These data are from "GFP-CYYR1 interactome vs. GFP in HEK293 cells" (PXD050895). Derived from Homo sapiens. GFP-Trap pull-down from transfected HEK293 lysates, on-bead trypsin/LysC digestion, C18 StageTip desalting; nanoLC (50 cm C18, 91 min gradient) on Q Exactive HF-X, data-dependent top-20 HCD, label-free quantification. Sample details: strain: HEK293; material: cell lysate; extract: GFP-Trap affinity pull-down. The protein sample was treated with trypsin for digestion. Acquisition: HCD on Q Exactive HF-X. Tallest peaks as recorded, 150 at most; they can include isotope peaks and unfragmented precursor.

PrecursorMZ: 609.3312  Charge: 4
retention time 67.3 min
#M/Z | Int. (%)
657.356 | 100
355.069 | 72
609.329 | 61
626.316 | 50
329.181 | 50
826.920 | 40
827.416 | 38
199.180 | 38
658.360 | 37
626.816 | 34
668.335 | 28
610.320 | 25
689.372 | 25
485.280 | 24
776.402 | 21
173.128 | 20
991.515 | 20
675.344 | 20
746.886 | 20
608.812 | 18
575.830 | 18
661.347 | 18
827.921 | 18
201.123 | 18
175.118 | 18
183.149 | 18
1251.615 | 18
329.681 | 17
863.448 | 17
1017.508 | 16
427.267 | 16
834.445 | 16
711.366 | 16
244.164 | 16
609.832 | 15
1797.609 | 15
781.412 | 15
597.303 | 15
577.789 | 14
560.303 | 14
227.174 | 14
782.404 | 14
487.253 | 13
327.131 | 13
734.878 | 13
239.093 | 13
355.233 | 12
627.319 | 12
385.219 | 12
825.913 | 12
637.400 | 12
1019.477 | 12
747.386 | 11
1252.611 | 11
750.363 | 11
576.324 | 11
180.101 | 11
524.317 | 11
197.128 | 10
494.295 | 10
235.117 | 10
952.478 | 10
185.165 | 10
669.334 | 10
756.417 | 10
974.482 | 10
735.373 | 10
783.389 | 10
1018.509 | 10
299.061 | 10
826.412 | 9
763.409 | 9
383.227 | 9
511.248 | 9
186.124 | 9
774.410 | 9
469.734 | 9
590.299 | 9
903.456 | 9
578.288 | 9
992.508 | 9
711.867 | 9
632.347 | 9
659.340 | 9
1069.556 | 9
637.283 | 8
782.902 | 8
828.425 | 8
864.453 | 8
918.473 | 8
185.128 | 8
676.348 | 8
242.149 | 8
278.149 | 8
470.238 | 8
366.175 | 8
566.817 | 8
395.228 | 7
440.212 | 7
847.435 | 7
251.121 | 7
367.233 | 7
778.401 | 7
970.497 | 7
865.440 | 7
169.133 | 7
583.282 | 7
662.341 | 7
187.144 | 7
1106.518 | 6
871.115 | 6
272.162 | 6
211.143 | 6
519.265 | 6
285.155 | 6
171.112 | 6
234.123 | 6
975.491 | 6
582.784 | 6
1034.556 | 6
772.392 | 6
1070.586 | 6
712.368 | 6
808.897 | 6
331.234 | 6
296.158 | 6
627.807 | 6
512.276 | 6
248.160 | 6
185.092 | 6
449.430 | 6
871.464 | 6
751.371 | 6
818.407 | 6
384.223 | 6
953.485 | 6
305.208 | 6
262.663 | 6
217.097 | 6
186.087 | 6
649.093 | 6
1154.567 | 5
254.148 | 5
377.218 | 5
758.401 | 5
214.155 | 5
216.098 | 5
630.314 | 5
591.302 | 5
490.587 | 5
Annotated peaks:
- y1, 175.118
- y4, 519.265
- y5, 590.299
- y6, 661.347
- y7, 774.410
- y8, 903.456
- y9, 1017.508
- y10, 1154.567
- y10^2, 577.789
- y11, 1251.615
- y11^2, 626.316
- y13^2, 711.366
- y14^2, 746.886
- y15^2, 782.404
- y16^2, 825.913
- b2, 186.087
- b4, 427.267
- b5, 524.317
- b5^2, 262.663
- b6, 637.400
- b11, 1070.586
- b5-NH3^2, 254.148
- b7-NH3^2, 384.223
- b13-NH3^2, 632.347
- precursor^4, 609.329
- y10^2+i, 578.288
- y5+i, 591.302
- y11^2+i, 626.816
- y11^2+2i, 627.319
- y13^2+i, 711.867
- y13^2+2i, 712.368
- y14^2+i, 747.386
- y15^2+i, 782.902
- y16^2+i, 826.412
- y9+i, 1018.509
- y11+i, 1252.611
First choice: GQKIPIFSAAGLPHNEIAAQICR 0.99
PTMs: none; Chemical formula: C108H176N32O30S; Calculated monoisotopic mass: 2433.2951 Da; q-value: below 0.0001; Precursor neutral mass: 2433.296 Da; Order taken from the database: G1-Q2, K3-I4, Q20-C22